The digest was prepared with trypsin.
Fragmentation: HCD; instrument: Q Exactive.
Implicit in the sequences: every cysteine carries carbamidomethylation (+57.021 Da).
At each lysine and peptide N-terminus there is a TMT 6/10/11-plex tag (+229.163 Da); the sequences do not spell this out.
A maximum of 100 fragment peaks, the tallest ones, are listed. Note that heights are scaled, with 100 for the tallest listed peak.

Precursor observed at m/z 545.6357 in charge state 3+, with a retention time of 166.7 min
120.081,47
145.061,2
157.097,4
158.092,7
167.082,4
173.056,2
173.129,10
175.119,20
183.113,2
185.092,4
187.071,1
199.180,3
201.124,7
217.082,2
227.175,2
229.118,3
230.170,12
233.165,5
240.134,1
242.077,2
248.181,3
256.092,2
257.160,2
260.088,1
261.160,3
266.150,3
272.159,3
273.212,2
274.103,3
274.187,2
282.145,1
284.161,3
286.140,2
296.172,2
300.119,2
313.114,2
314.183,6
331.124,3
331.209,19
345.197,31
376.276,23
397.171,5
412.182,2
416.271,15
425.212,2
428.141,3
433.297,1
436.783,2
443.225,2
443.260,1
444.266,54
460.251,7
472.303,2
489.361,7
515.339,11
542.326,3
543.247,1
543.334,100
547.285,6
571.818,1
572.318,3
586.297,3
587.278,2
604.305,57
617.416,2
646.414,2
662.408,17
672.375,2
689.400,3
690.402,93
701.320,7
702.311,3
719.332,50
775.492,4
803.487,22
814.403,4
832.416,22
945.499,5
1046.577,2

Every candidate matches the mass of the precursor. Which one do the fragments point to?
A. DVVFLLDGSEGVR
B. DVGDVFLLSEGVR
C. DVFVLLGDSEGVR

Select A (DVVFLLDGSEGVR). Matched fragment ions of the b and y series: 14 for A, 7 for B and 12 for C.

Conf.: confident, 99%
Matched peaks:
543.334 → b3
690.402 → b4
604.305 → y6
444.266 → b2
719.332 → y7
120.081 → immonium F
345.197 → b1
803.487 → b5
832.416 → y8
175.119 → y1
331.209 → y3
662.408 → a4
416.271 → a2
230.170 → intact tag
515.339 → a3
158.092 → y1-NH3
201.124 → internal-LD-CO
460.251 → y4
701.320 → y7-H2O
314.183 → y3-NH3
547.285 → y5
233.165 → internal-FL-CO
945.499 → y9
775.492 → a5
814.403 → y8-H2O
157.097 → internal-GV
229.118 → internal-LD
586.297 → y6-H2O
199.180 → internal-LL-CO
702.311 → y7-NH3
274.103 → internal-GSE
261.160 → internal-FL
331.124 → internal-GSEG
242.077 → internal-DGS-H2O
256.092 → internal-GSE-H2O
257.160 → y2-NH3
227.175 → internal-LL
217.082 → internal-SE
587.278 → y6-NH3
145.061 → internal-GS
274.187 → y2
286.140 → internal-LDG
443.225 → y4-NH3
173.056 → internal-DG
260.088 → internal-DGS
187.071 → internal-EG